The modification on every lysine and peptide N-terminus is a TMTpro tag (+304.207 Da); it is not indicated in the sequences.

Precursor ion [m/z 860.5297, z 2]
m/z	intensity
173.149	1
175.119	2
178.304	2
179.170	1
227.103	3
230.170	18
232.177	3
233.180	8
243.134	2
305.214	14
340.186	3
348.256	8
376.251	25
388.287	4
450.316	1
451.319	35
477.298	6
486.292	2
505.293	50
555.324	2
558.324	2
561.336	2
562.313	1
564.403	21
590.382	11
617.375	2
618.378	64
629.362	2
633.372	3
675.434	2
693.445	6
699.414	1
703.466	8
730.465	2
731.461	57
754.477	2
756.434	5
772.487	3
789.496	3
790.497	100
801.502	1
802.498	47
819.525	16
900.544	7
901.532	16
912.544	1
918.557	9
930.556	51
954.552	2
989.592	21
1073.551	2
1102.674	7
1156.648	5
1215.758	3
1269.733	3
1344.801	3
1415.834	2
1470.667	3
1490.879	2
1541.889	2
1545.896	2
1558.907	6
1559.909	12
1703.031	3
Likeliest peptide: AELIAQPELK
Confidence in the match: near certain, 99%
Mods: only the fixed ones
Formula: C66[13C]14H136N14[15N]4O22
Monoisotopic mass: 1719.0428 Da
Share of listed intensity explained: 83%
Protein: Desmoplakin (Dsp, E9Q557)
Protein's organism: Mus musculus
Observed mass: 1719.045 Da
Fragment assignments: 227.10: int(PE), 243.13: int(EL), 305.21: whole tag, 340.19: int(PEL), 348.26: a1, 376.25: b1, 451.32: y1, 477.30: a2, 486.29: y6-18^2, 505.29: b2, 564.40: y2, 590.38: a3, 618.38: b3, 675.43: y3-18, 693.45: y3, 703.47: a4, 731.46: b4, 772.49: y4-18, 790.50: y4, 802.50: b5, 900.54: y5-18, 901.53: y5-17, 912.54: b6-18, 918.56: y5, 930.56: b6, 989.59: y6, 1102.67: y7, 1156.65: b8, 1215.76: y8, 1269.73: b9, 1344.80: y9

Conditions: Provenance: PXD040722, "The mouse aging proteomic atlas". Taxon: Mus musculus. Recorded for this sample: strain: C57BL/6J; genotype: wild type; mixed in run: ages 6, 15, 24 and 30 months. The sample was digested using trypsin. The instrument in this experiment was Orbitrap Fusion Lumos.